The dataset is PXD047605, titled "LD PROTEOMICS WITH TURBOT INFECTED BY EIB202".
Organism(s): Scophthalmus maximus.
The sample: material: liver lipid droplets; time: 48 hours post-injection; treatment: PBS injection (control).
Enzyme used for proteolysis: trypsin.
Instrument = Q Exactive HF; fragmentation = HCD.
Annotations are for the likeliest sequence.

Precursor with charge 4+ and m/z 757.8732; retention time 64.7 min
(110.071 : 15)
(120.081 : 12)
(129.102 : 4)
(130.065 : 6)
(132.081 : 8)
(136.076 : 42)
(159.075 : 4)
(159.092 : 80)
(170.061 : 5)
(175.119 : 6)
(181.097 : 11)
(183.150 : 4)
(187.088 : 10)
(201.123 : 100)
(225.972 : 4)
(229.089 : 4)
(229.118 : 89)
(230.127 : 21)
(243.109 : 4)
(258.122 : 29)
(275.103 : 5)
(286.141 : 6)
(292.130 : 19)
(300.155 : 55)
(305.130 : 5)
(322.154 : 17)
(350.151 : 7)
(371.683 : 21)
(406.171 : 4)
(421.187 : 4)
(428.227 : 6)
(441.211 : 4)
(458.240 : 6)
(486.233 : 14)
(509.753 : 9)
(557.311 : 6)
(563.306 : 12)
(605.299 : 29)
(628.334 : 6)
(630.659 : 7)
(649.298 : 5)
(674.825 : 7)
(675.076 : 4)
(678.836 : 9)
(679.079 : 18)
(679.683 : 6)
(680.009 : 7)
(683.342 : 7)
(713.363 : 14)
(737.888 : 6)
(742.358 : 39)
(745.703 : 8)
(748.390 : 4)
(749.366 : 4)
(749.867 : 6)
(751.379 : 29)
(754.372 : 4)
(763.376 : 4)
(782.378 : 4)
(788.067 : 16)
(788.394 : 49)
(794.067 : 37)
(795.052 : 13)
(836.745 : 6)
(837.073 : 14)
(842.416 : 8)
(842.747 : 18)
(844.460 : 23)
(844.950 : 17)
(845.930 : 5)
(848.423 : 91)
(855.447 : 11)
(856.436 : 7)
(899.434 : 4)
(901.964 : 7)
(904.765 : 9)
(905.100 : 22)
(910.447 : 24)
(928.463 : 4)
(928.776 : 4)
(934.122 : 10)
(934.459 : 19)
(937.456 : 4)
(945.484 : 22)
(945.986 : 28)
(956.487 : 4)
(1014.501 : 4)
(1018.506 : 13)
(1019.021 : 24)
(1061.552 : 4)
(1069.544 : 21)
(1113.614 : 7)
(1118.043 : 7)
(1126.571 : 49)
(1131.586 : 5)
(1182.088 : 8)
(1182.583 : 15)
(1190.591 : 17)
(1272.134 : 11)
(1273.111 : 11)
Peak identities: {"y1+ +R": 175.12, "y6+": 605.30, "y7+ +H": 742.36, "y7++": 371.68, "y8+ +L": 855.45, "y8++": 428.23, "y9+ +Y": 1018.51, "y9++": 509.75, "y10+ +I": 1131.59, "y13++ +PVF": 737.89, "y15++ +GR": 844.46, "y15+++": 563.31, "y16++ +D": 901.96, "y17++ +S": 945.48, "y17+++": 630.66, "y18++ +F": 1019.02, "y18+++": 679.68, "y19++ +T": 1069.54, "y19+++": 713.36, "y20++ +N": 1126.57, "y20+++": 751.38, "y21++ +Q": 1190.59, "y21+++": 794.07, "y22++ +Y": 1272.13, "y22+++": 848.42, "y23+++ +W": 910.45, "y24+++ +A": 934.12, "b2+ +DL": 229.12, "b3+ +A": 300.16, "b4+ +W": 486.23, "b5+ +Y": 649.30, "b23+++": 899.43, "y20-NH3++": 1118.04, "y21-NH3++": 1182.09, "a2+": 201.12, "a4+": 458.24, "int(TG)": 159.08, "int(AW-CO)": 230.13, "int(QN)": 243.11, "int(AW)": 258.12, "int(YQ)": 292.13, "int(WY-CO)": 322.15, "int(WY)": 350.15, "int(YQN)": 406.17, "int(AWY)": 421.19, "H immonium": 110.07, "F immonium": 120.08, "Y immonium": 136.08, "W immonium": 159.09, "y24+++ iso1": 934.46, "y17++ iso1": 945.99, "y21-NH3++ iso1": 1182.58}
Best match: DLAWYQNTFSDGRPVFIYLHGNTGTR (high)
Elemental formula: C138H198N38O40
Calculated mass: 3027.4628 Da
Error: +0.3 ppm
Protein: AB hydrolase-1 domain-containing protein (si:ch211-117n7.7, A0A8D3AQU7)
Species: Scophthalmus maximus
Measured neutral mass: 3027.464 Da